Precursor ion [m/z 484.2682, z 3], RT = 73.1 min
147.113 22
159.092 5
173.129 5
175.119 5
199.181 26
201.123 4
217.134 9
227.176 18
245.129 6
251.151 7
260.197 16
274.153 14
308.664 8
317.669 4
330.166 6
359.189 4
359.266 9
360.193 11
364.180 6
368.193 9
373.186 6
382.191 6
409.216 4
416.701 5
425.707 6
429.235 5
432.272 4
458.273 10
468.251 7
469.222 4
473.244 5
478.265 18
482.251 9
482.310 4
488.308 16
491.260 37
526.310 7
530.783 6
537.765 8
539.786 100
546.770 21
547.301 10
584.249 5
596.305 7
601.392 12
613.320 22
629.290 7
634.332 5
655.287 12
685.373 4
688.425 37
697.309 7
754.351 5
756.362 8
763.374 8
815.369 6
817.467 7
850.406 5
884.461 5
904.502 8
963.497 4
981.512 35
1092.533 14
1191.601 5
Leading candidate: RKFDSESLEVLK
Est. probability: 99%
Formula: C64H107N17O21; Error: +0.0 ppm; Share of listed intensity explained: 44%; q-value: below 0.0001; Protein: Probable ATP-dependent RNA helicase DDX52 (Ddx52, Q8K301); Residues: 33-44
Fragment ions:
147.113,y1
260.197,y2
359.266,y3
488.308,y4
601.392,y5
688.425,y6
817.467,y7
904.502,y8
432.272,b3
547.301,b4
274.153,b4++
634.332,b5
317.669,b5++
763.374,b6
382.191,b6++
850.406,b7
425.707,b7++
963.497,b8
482.251,b8++
1092.533,b9
546.770,b9++
1191.601,b10
596.305,b10++
308.664,b5-H2O++
373.186,b6-H2O++
416.701,b7-H2O++
473.244,b8-H2O++
537.765,b9-H2O++
478.265,prec-H2O+++
173.129,internal-SL-CO
201.123,internal-SL
330.166,internal-ESL
429.235,internal-SLEV

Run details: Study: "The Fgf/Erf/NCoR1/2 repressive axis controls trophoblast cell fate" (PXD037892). The biological material was derived from Mus musculus. Experimental condition: strain: TSGFP trophoblast stem cell line; material: trophoblast stem cells; genotype: Tbl1x-3xFlag overexpression; treatment: PD0325901; dose: 3 µM; extract: anti-FLAG co-immunoprecipitation of nuclear extract, on-bead digest; method: Orbitrap Fusion Lumos. The peptides come from proteins digested with trypsin. Fragmentation | HCD.